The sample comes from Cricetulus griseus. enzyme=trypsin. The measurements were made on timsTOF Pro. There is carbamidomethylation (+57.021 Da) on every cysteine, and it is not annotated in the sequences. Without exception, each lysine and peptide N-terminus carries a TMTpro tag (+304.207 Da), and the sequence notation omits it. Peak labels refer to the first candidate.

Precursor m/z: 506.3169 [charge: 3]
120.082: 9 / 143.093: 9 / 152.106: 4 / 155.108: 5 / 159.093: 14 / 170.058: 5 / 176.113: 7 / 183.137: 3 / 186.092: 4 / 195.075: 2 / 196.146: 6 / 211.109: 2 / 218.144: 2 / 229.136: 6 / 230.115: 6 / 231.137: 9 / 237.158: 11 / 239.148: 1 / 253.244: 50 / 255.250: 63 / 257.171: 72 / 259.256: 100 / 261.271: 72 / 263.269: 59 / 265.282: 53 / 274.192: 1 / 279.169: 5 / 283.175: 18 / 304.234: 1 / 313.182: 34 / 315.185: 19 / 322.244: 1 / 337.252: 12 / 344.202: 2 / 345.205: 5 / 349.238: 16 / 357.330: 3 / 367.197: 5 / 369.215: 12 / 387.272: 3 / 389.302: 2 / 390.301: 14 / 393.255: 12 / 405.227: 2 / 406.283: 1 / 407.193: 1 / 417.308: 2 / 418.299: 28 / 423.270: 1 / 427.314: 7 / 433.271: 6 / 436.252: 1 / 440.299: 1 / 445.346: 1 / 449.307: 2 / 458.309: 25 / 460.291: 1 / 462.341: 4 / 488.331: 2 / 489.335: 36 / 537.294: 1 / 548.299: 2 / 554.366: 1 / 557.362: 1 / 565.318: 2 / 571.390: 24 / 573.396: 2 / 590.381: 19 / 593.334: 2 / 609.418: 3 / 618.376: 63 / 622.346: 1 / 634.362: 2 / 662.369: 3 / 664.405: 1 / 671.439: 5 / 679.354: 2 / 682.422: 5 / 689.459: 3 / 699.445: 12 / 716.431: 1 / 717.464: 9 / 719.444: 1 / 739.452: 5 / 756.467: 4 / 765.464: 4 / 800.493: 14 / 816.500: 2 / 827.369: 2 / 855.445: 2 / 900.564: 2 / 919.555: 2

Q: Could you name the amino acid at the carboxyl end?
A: Arginine, symbol R.

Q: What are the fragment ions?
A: 274.192 is y2 +VR | 387.272 is y3 +I | 458.309 is y4 +A | 571.390 is y5 +I | 699.445 is y6 +Q | 800.493 is y7 +T | 418.299 is b1 +L | 489.335 is b2 +A | 618.376 is b3 +E | 440.299 is y4-H2O | 554.366 is y5-NH3 | 682.422 is y6-NH3 | 390.301 is a1 | 590.381 is a3

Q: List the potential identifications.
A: LAEVTQIAIVR 0.99

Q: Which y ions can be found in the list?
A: y2, y3, y4, y5, y6 and y7.

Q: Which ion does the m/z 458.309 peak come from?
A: m/z 458.309 is assigned as y4, that is, the last 4 residues (AIVR), charge 1+.

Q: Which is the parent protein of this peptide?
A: Exportin-5 (Xpo5, G3HYU7), residues 54 to 64 (other genes whose proteins hold it: 1).

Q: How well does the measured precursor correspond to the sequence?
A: theoretical_mz=506.3176; error=-1.3 ppm.